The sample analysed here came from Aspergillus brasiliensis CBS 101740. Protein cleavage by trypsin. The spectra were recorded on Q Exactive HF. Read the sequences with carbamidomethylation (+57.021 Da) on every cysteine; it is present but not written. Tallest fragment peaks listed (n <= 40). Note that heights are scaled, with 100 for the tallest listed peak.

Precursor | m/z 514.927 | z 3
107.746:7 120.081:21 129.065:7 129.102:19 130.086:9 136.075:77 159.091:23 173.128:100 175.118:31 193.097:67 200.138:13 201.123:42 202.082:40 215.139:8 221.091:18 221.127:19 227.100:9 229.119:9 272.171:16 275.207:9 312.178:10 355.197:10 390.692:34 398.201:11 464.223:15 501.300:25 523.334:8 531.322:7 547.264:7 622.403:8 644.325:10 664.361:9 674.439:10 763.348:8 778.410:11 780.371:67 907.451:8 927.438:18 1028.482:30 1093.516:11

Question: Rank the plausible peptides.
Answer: SLSNITFPNQEHR
How sure: 99%

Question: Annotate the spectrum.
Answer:
175.118 → y_1
312.178 → y_2
780.371 → y_6
390.692 → y_6²⁺
927.438 → y_7
464.223 → y_7²⁺
1028.482 → y_8
201.123 → b_2
763.348 → y_6-NH3
173.128 → a_2
202.082 → SN internal
215.139 → IT internal
120.081 → imm F